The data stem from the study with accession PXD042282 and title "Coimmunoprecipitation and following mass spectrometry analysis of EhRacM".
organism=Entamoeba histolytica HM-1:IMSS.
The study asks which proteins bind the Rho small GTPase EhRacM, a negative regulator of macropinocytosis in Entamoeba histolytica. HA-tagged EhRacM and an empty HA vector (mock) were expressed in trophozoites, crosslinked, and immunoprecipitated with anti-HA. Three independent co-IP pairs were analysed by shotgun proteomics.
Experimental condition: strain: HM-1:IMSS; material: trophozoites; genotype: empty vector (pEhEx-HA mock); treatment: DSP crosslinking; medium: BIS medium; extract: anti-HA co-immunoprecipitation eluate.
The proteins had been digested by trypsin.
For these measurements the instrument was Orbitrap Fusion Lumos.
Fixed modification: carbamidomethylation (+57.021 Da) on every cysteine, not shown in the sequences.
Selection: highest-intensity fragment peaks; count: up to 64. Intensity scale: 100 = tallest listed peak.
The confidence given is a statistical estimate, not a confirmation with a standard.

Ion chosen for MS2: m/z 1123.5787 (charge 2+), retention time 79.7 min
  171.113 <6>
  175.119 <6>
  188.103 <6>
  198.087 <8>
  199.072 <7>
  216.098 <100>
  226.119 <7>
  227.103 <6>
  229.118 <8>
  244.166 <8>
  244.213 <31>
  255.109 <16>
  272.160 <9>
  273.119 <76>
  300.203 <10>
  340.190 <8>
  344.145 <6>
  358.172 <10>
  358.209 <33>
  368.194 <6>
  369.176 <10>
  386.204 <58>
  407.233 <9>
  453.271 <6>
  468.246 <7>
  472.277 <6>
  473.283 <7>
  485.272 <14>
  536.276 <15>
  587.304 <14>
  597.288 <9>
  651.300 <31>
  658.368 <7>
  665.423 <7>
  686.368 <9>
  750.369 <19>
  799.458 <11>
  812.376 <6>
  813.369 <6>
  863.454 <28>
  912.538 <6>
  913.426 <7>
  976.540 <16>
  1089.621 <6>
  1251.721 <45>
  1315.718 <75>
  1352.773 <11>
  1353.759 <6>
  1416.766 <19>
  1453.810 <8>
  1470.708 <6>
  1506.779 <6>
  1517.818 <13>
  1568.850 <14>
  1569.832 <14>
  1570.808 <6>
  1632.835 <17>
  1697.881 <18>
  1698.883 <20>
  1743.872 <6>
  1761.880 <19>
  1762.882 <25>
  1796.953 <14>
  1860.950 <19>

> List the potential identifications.
NTGIVEDTTPELILVDEM(+15.99)LK
Posterior probability: 0.99

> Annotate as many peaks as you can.
m/z 216.098: b2
m/z 273.119: b3
m/z 1315.718: y11
m/z 386.204: b4
m/z 1251.721: y11-CH4SO
m/z 358.209: a4
m/z 651.300: y5
m/z 863.454: y7
m/z 1762.882: y15 isotope
m/z 1698.883: y15-CH4SO isotope
m/z 750.369: y6
m/z 1761.880: y15
m/z 1416.766: y12
m/z 1860.950: y16
m/z 1697.881: y15-CH4SO
m/z 1632.835: y14
m/z 255.109: b3-H2O
m/z 976.540: y8
m/z 536.276: y4
m/z 1568.850: y14-CH4SO
m/z 1796.953: y16-CH4SO
m/z 485.272: b5
m/z 587.304: y5-CH4SO
m/z 1517.818: y13
m/z 799.458: y7-CH4SO
m/z 1352.773: y12-CH4SO
m/z 369.176: b4-NH3
m/z 272.160: internal TGI
m/z 407.233: y3
m/z 597.288: b6-NH3
m/z 686.368: y6-CH4SO
m/z 1453.810: y13-CH4SO
m/z 198.087: b2-H2O
m/z 229.118: internal VE
m/z 340.190: internal PEL
m/z 199.072: b2-NH3
m/z 913.426: b9-H2O
m/z 658.368: y11^2
m/z 468.246: b5-NH3
m/z 665.423: internal PELILV
m/z 344.145: internal VED
m/z 368.194: b4-H2O
m/z 912.538: y8-CH4SO
m/z 453.271: internal PELI
m/z 227.103: internal PE
m/z 171.113: internal GI
m/z 812.376: b8-H2O
m/z 1743.872: y15-H2O
m/z 1089.621: y9
m/z 472.277: y4-CH4SO
m/z 188.103: a2
m/z 813.369: b8-NH3

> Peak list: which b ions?
b2, b3, b4 and b5.

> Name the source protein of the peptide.
Phosphotransferase (EHI_098560, A0A8U0WP47), residues 321 to 340.